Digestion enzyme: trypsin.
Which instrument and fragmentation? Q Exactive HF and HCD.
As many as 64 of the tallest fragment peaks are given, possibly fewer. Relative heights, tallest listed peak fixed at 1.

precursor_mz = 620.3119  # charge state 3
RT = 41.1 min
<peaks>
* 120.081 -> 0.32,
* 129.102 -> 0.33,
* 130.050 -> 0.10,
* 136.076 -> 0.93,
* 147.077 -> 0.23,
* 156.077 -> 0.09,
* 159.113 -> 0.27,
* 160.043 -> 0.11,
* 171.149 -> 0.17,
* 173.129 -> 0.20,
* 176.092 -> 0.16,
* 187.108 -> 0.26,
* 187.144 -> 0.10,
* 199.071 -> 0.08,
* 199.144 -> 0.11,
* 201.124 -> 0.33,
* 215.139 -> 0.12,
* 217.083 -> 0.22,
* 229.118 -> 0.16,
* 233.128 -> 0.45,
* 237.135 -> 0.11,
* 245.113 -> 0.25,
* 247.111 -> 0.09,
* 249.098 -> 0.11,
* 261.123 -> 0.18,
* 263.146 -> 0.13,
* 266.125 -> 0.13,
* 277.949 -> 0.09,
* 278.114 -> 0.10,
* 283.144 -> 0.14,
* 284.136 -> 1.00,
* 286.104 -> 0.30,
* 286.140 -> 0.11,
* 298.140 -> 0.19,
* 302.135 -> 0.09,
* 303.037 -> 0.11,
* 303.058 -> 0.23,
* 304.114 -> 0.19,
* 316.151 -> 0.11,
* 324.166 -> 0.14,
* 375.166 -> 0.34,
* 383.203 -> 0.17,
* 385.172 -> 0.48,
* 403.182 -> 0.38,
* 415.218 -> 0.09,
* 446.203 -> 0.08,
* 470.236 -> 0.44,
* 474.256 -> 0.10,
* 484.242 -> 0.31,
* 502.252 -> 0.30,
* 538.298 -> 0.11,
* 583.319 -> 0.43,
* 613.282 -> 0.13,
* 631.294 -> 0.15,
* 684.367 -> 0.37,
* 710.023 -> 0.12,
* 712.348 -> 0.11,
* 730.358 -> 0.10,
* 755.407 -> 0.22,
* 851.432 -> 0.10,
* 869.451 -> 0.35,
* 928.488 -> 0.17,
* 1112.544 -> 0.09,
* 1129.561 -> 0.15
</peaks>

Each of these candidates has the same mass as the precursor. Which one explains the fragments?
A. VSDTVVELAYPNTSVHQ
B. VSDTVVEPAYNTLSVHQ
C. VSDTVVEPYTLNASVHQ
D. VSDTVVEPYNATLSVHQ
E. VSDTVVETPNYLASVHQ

(D)

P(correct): 0.98
Identified fragments: 147.077 is y1+ | 284.136 is y2+ | 383.203 is y3+ | 470.236 is y4+ | 583.319 is y5+ | 684.367 is y6+ | 755.407 is y7+ | 869.451 is y8+ | 1129.561 is y10+ | 187.108 is b2+ | 302.135 is b3+ | 403.182 is b4+ | 502.252 is b5+ | 730.358 is b7+ | 130.050 is y1-NH3+ | 266.125 is y2-H2O+ | 851.432 is y8-H2O+ | 1112.544 is y10-NH3+ | 385.172 is b4-H2O+ | 484.242 is b5-H2O+ | 712.348 is b7-H2O+ | 159.113 is a2+ | 474.256 is a5+ | 171.149 is VV-CO internal | 173.129 is TV-CO internal | 187.144 is TL-CO internal | 199.071 is DT-H2O internal | 199.144 is VV internal | 201.124 is TV internal | 215.139 is TL internal | 217.083 is DT internal | 229.118 is VE internal | 233.128 is PY-CO internal | 237.135 is VH internal | 261.123 is PY internal | 278.114 is YN internal | 286.104 is SDT-H2O internal | 298.140 is DTV-H2O internal | 304.114 is SDT internal | 316.151 is DTV internal | 324.166 is SVH internal | 375.166 is PYN internal | 415.218 is DTVV internal | 446.203 is PYNA internal | 136.076 is immonium Y